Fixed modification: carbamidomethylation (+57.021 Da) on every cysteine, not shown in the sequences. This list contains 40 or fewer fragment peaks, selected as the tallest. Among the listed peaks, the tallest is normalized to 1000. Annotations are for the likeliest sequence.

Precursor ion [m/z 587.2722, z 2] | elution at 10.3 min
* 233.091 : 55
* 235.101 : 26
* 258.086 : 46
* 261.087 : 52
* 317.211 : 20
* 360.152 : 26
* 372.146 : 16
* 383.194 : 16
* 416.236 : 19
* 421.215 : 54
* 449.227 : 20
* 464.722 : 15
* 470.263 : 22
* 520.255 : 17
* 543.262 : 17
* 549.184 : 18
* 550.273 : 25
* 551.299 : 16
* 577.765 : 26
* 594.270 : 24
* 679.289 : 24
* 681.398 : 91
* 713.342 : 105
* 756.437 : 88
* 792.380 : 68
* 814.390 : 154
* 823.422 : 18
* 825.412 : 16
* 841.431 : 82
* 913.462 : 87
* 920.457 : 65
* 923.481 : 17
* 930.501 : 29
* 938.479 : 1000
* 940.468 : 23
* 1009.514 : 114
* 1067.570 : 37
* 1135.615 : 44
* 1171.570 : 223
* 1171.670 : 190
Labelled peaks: a2 = 233.091, b2 = 261.087, b3 = 360.152, y4 = 449.227, y5 = 550.273, y6 = 713.342, y7 = 814.390, y8 = 913.462
Top candidate: MEVTYTNTSK, confident
Matched intensity: 17% | Backbone bonds with an ion: 5 of 9 | Measured neutral mass: 1172.530 Da

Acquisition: The digestion used trypsin.